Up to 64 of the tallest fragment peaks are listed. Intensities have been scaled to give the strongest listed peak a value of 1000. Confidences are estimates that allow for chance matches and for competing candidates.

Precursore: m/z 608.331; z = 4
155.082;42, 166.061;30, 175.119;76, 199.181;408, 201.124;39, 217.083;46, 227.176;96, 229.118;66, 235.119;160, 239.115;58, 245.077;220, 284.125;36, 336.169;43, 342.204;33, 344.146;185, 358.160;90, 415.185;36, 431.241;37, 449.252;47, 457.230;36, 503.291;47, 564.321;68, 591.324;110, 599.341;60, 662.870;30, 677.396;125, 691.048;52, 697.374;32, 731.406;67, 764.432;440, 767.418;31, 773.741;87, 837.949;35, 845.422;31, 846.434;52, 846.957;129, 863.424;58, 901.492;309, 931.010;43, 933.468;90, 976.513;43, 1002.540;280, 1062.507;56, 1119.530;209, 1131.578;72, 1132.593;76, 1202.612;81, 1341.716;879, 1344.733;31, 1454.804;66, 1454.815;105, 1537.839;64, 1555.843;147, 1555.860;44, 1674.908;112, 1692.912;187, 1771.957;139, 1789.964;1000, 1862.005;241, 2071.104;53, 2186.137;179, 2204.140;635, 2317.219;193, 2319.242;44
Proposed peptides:
1) ILDEVAPHTLPIETHSLFIER | 99%
Mods: none
Molecular formula: C111H176N28O33
Calculated monoisotopic mass: 2429.2955 Da
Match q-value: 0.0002
Species: Trichoplusia ni
Order taken from the database: E4-V5, P11-I12, F18-E20
Peak annotations:
175.119,y1
564.321,y4
677.396,y5
764.432,y6
901.492,y7
1002.540,y8
1131.578,y9
1341.716,y11
1454.804,y12
1555.843,y13
1692.912,y14
846.957,y14^2+
1789.964,y15
931.010,y16^2+
2204.140,y19
2317.219,y20
227.176,b2
342.204,b3
976.513,b9
1537.839,y13-H2O
1674.908,y14-H2O
837.949,y14-H2O^2+
1771.957,y15-H2O
2071.104,y18-H2O
2186.137,y19-H2O
199.181,a2
201.124,int(SL)
217.083,int(DE-CO)
229.118,int(LD)
235.119,int(PH)
239.115,int(HT)
245.077,int(DE)
336.169,int(PHT)
344.146,int(DEV)
358.160,int(LDE)
415.185,int(DEVA)
449.252,int(PHTL)
457.230,int(LDEV)
503.291,int(LFIE)

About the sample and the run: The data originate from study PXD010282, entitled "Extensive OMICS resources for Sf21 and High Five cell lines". Species in the dataset: Spodoptera frugiperda and Trichoplusia ni. The sample: strain: High Five; material: cells; extract: tryptic peptides, high pH reversed-phase prefractionated; method: MaxQuant Andromeda peak list, HCD FTMS. Proteins were subjected to digestion with trypsin. Note that fragments of known charge are reported as if singly charged.